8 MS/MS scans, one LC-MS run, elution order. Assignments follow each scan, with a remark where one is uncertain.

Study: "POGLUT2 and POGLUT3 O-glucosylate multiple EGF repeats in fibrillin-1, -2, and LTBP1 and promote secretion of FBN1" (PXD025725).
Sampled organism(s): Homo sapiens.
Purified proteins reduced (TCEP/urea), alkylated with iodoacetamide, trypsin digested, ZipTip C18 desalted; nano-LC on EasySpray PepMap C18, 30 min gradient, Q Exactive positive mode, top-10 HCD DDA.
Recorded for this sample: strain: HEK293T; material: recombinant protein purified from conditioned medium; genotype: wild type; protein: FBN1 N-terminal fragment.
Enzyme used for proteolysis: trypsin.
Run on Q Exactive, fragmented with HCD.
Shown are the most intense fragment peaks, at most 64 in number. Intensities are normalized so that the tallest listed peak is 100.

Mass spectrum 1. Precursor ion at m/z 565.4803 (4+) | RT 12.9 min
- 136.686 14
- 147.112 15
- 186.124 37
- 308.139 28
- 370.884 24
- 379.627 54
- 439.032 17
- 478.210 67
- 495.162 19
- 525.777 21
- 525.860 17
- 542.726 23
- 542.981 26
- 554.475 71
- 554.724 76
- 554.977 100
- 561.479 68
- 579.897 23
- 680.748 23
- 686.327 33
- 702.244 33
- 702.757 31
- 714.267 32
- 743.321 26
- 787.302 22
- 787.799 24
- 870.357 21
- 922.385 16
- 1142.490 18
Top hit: GKTGC(+57.02)TDINEC(+57.02)EIGAHNC(+57.02)GK and a calcium ion in place of two protons (+37.947 Da), position not fixed by the fragments, 40%
Interpreted peaks:
147.112: y1
186.124: b2
308.139: y5^2+
379.627: b7^2+
478.210: y4
702.244: b12^2+
743.321: y7
787.302: b14^2+
787.799: b14^2+ 13C

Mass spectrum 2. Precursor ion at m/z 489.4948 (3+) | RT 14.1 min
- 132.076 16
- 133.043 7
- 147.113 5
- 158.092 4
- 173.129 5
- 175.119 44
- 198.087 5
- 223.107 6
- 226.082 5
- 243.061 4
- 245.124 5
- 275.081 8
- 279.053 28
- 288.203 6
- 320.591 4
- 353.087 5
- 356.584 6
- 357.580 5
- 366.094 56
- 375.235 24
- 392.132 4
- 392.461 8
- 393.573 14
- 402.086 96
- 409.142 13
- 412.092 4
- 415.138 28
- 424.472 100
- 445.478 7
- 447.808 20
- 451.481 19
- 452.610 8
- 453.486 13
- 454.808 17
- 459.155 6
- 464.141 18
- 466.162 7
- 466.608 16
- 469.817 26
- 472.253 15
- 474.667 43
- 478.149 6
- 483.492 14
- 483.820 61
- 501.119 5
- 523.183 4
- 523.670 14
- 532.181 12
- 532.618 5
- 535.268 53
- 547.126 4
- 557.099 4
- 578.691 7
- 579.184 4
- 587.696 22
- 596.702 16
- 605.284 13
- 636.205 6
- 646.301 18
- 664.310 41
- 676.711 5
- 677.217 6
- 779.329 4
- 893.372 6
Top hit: NC(+57.02)EDMDEC(+57.02)SIR with a calcium ion in place of two protons (+37.947 Da); the site is not settled, 90%
Interpreted peaks:
133.043: immonium C(cam)
158.092: y1-NH3
175.119: y1
275.081: b2
288.203: y2
375.235: y3
451.481: y10^3+
483.492: prec-H2O^3+
483.820: prec-NH3^3+
523.183: y8-H2O^2+
523.670: y8-NH3^2+
532.181: y8^2+
535.268: y4
557.099: b4
587.696: y9-H2O^2+
596.702: y9^2+
646.301: y5-H2O
664.310: y5
676.711: y10^2+
677.217: y10^2+ 13C
779.329: y6

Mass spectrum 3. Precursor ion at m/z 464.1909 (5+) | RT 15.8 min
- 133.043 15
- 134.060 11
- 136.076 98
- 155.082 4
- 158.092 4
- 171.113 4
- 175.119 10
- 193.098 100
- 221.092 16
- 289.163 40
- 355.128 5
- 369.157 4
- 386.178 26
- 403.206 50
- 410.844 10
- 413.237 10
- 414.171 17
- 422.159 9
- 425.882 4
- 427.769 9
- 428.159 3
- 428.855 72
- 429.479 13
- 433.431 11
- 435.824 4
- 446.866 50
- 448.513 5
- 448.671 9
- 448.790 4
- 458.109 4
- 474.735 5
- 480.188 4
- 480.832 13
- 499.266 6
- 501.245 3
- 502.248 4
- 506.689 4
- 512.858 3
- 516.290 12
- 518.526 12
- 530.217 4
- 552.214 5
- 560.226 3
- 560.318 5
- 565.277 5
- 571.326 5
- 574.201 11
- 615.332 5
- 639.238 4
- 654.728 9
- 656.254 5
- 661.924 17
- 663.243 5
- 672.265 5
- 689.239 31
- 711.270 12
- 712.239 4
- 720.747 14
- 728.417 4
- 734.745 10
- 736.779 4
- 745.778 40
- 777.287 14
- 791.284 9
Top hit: GYIGTHC(+57.02)GQPVC(+57.02)ESGC(+57.02)LNGGR with a calcium ion in place of two protons (+37.947 Da); the site is not settled, 40%
Interpreted peaks:
133.043: immonium C(cam)
136.076: immonium Y
158.092: y1-NH3
171.113: internal IG
175.119: y1
193.098: a2
221.092: b2
289.163: y3
386.178: y4-NH3
403.206: y4
499.266: y5-NH3
516.290: y5
574.201: y10^2+
661.924: y18^3+
672.265: y12^2+

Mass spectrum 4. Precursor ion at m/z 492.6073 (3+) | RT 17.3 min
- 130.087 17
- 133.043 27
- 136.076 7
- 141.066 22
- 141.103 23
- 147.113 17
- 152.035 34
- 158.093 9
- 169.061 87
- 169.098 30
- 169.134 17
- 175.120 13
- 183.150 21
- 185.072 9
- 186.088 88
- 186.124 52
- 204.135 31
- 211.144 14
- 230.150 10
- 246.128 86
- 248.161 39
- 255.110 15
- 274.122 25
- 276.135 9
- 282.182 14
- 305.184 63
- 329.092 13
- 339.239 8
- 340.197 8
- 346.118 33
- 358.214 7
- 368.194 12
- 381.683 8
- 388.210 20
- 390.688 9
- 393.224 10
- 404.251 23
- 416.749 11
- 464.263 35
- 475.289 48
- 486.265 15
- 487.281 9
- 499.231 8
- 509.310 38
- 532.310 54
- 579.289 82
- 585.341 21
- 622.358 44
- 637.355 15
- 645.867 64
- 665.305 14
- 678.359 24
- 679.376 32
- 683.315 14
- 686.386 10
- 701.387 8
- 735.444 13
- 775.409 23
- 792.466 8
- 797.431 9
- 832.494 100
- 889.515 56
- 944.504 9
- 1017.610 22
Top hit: unknown

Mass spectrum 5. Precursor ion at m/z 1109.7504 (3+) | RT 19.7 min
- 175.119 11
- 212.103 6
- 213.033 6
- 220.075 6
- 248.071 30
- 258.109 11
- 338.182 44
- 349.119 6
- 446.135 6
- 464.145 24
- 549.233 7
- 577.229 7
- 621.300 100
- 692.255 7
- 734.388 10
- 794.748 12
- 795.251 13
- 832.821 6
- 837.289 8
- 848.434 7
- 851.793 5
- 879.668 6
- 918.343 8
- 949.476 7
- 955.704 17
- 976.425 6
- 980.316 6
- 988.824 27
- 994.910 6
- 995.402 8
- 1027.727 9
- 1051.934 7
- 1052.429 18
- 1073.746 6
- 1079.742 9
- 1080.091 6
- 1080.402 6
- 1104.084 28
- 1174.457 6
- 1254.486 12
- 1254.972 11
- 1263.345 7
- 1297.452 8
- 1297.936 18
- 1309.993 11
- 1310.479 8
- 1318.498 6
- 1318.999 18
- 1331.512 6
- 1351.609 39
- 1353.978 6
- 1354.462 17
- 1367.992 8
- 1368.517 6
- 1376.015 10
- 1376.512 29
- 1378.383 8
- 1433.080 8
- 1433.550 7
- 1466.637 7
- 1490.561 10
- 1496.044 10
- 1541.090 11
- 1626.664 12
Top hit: SC(+57.02)TDIDEC(+57.02)EDNPNIC(+57.02)DGGQC(+57.02)TNIPGEYR with a calcium ion in place of two protons (+37.947 Da) (unlocalised), 90%
Interpreted peaks:
175.119: y1
212.103: internal NP
220.075: a2
248.071: b2
338.182: y2
349.119: b3
446.135: b4-H2O
464.145: b4
549.233: a5
577.229: b5
621.300: y5
692.255: b6
734.388: y6
848.434: y7
949.476: y8
1104.084: prec-NH3^3+
1263.345: b10
1309.993: y22-NH3^2+
1318.498: y22^2+
1351.609: y12
1376.015: y23^2+
1376.512: y23^2+ 13C
1466.637: y13
1626.664: y14

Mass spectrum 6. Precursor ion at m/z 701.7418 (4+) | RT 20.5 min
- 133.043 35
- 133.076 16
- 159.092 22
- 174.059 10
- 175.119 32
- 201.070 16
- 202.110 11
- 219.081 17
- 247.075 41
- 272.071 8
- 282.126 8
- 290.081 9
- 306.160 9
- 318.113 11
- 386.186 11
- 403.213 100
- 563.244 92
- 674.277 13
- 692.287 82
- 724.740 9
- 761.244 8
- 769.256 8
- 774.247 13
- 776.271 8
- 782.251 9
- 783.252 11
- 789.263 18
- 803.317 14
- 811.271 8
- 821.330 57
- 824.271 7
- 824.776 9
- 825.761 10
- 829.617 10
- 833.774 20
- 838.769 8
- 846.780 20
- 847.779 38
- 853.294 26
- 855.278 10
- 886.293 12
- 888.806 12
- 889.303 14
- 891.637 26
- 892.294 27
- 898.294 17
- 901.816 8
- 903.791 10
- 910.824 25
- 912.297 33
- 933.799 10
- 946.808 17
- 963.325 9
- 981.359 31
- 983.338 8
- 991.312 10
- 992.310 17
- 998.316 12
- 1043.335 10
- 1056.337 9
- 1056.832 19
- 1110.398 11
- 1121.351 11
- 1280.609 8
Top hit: MDAC(+57.02)C(+57.02)C(+57.02)SVGAAWGTEEC(+57.02)EEC(+57.02)PMR and a potassium ion in place of a proton (+37.956 Da), position not fixed by the fragments, 90%
Interpreted peaks:
133.043: immonium C(cam)
159.092: immonium W
175.119: y1
202.110: y3^2+
219.081: a2
247.075: b2
272.071: internal EC(+57.02)-H2O
282.126: y4^2+
290.081: internal EC(+57.02)
306.160: y2
318.113: b3
386.186: y3-NH3
403.213: y3
563.244: y4
674.277: y5-H2O
692.287: y5
803.317: y6-H2O
821.330: y6
901.816: y15-H2O^2+
910.824: y15^2+
981.359: y7
1110.398: y8

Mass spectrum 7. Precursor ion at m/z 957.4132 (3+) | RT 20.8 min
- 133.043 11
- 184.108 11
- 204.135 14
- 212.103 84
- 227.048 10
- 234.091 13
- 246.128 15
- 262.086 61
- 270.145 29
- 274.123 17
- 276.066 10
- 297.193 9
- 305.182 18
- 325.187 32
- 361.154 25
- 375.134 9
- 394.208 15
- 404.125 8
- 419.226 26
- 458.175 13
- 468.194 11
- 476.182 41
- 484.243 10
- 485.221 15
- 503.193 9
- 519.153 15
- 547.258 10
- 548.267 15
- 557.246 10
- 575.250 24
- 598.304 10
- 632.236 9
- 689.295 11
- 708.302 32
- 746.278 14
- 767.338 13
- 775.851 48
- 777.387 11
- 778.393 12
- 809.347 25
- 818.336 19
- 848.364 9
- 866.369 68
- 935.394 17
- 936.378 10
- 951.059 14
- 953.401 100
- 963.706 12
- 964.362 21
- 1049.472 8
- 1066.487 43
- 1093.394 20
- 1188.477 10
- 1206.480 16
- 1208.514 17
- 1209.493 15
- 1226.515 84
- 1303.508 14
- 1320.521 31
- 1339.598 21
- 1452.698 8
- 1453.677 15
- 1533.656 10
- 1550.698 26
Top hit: none found

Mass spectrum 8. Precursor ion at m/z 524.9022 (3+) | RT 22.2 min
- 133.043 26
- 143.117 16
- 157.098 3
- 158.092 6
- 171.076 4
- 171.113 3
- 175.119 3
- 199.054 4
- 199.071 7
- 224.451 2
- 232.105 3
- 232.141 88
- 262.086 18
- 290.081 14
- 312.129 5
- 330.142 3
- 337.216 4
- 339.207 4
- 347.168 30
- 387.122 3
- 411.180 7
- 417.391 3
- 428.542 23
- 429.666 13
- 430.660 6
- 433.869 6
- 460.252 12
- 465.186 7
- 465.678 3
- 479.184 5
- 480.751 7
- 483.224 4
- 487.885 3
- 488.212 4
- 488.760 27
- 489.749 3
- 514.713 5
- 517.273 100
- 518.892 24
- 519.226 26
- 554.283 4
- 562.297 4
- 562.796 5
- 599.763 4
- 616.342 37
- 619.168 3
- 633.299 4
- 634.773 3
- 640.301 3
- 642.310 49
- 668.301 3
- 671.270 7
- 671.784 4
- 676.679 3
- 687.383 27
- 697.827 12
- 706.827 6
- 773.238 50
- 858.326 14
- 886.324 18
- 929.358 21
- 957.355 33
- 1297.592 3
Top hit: no peptide assigned